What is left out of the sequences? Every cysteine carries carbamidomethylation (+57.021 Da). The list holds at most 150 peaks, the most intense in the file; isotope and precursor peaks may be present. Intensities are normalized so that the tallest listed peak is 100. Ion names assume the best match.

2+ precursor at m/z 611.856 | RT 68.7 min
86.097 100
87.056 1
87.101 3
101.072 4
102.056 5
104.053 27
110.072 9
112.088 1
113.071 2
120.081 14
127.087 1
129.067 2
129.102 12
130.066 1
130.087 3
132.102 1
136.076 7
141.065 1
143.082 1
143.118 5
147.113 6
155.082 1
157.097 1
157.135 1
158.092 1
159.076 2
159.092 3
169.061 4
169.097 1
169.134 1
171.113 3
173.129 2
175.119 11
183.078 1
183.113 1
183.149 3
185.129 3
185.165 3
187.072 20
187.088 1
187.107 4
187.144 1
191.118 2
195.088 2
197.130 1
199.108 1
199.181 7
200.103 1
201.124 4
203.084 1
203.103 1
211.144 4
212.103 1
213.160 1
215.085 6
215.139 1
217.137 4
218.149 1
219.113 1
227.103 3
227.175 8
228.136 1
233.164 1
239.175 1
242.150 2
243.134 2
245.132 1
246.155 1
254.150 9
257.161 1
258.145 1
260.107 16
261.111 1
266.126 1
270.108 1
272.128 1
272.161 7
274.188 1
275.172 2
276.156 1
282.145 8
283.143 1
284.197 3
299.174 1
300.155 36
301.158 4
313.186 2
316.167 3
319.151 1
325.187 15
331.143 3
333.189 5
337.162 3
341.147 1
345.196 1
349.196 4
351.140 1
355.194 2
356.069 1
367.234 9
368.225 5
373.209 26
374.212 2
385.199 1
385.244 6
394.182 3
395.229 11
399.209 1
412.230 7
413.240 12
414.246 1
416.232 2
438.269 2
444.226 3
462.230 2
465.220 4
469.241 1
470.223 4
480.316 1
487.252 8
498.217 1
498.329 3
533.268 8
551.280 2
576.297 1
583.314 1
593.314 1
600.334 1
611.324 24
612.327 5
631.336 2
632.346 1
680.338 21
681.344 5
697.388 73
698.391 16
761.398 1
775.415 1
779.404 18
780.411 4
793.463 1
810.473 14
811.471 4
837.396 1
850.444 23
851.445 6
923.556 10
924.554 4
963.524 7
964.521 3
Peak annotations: Imm-L/I (86.097), Imm-N (87.056), Imm-L/I M+1 (87.101), a(1) (102.056), y(1)-H2O (129.102), y(1)-NH3 (130.087), int GI-CO (143.118), y(1) (147.113), a(2) (159.076), b(2)-H2O (169.061), int GI (171.113), int IP-CO (183.149), b(2) (187.072), int PE-CO (199.108), int IL-CO (199.181), int IP (211.144), int NP (212.103), int PE (227.103), int IL (227.175), int LN (228.136), y(2)-H2O (258.145), a(3) (272.161), y(2) (276.156), b(3)-H2O (282.145), int GIL (284.197), b(3) (300.155), b(3) M+1 (301.158), int PLN (325.187), int NPE (341.147), y(6)++ (349.196), y(3)-H2O (355.194), y(3) (373.209), y(3) M+1 (374.212), a(4) (385.244), b(4)-H2O (395.229), b(4) (413.240), b(4) M+1 (414.246), int IPLN (438.269), y(4)-H2O (469.241), y(4)-NH3 (470.223), y(4) (487.252), int PLNPE (551.280), y(5)-NH3 (583.314), y(5) (600.334), y(6) (697.388), y(6) M+1 (698.391), y(7) (810.473), y(7) M+1 (811.471), y(8) (923.556), y(8) M+1 (924.554)
Proposed sequence: EGILIPLNPEK (prob. 99%)
PTMs: none | Monoisotopic mass: 1221.6969 Da | Matched intensity: 56% | Backbone bonds with an ion: 9 of 10 | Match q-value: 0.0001 | Source protein: Phosphoenolpyruvate carboxykinase [GTP] (pckG, Q1DCV2) | Position in protein: 56-66 | Taxon: Myxococcus xanthus | Order not shown by the fragments: E1-G2
Probable second peptide in the scan: GAMLAVFAESAR [z=2] - b(2) (129.067), y(1) (175.119), y(2) (246.155), b(3) (260.107), y(3) (333.189), b(5) (444.226), y(4) (462.230), y(5) (533.268), y(6) (680.338), b(8) (761.398), y(7) (779.404), y(8) (850.444), y(9) (963.524)

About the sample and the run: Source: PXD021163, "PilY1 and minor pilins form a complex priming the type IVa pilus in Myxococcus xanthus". Sample organism: Myxococcus xanthus DK 1622. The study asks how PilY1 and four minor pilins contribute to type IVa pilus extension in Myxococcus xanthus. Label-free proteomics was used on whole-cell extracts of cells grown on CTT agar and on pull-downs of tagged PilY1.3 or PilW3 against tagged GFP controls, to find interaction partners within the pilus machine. Sample conditions: strain: DK1622 derivative. Cleaved with trypsin. Acquisition was done on Q Exactive.